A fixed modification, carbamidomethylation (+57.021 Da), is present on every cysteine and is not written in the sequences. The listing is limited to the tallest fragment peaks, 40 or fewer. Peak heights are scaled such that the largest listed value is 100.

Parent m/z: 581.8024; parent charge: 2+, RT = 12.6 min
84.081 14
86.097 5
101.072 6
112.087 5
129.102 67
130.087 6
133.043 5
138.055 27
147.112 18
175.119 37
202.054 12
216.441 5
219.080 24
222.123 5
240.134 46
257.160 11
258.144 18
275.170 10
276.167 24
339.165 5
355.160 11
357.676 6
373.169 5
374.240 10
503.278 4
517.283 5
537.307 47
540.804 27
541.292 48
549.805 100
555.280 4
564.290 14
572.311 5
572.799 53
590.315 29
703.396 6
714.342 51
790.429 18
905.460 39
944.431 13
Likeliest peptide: EKDSISEVQK
Posterior probability: 0.99
PTMs: none
Theoretical neutral mass: 1161.5877 Da
Explained intensity: 46%
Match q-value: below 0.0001
From protein: Chaperone protein ClpB (clpB, Q0RBC0)
Location: 467-476
Observed mass: 1161.590 Da
Order not fixed by the main ion series: none
What each peak is:
84.081,K-NH3 immonium
86.097,L/I immonium
101.072,Q immonium
129.102,y1-H2O
130.087,y1-NH3
147.112,y1
240.134,b2-H2O
257.160,y2-H2O
258.144,b2
275.170,y2
355.160,b3-H2O
373.169,b3
374.240,y3
503.278,y4
517.283,y9++
555.280,b5-H2O
572.311,y5-H2O
572.799,prec-H2O++
590.315,y5
703.396,y6
790.429,y7
905.460,y8

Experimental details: Organism(s): Frankia alni ACN14a. Experimental condition: strain: ACN14a. The protein sample was treated with trypsin for digestion. Acquisition was done on Q Exactive.